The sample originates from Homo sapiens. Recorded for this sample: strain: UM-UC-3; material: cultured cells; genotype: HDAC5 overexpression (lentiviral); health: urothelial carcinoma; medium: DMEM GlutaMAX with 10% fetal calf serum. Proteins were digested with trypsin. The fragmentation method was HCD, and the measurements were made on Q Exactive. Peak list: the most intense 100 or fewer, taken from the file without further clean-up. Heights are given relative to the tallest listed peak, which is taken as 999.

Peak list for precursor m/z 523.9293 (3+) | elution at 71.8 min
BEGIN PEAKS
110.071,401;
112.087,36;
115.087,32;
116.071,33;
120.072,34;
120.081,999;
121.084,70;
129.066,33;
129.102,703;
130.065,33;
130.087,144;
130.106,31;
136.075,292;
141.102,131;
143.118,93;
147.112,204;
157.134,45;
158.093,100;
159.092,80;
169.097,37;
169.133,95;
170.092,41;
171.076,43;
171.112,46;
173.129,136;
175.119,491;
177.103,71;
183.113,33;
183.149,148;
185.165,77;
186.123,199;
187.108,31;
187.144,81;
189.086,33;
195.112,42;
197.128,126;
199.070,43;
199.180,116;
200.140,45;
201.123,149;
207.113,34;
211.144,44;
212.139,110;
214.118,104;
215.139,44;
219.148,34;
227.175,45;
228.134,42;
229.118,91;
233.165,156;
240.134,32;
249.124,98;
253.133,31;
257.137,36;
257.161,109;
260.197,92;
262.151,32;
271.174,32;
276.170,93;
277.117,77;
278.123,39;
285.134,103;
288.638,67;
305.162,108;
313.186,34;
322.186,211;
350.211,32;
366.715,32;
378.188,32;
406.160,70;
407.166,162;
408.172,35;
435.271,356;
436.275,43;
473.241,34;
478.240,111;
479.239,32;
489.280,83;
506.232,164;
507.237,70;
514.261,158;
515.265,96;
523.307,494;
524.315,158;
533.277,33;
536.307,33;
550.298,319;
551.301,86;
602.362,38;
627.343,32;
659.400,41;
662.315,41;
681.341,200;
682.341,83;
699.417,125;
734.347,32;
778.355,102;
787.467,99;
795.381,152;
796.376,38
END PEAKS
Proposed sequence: [+57.0215]-AKFEELNMDLFR (moderate, 80%); something else (very weak, 20%)
Observed mass: 1568.766 Da
What each peak is:
ion	m/z
immonium R-NH3	112.087
b2-H2O 2+	120.081
b1	129.066
y1-NH3	158.093
y1	175.119
b2-NH3	240.134
b2	257.161
y2-NH3	305.162
y2	322.186
int. FEE	406.160
y3	435.271
y3 M+1	436.275
b4	533.277
y4	550.298
y4 M+1	551.301
b5	662.315
y5	681.341
y5 M+1	682.341
y6-NH3	778.355
y6	795.381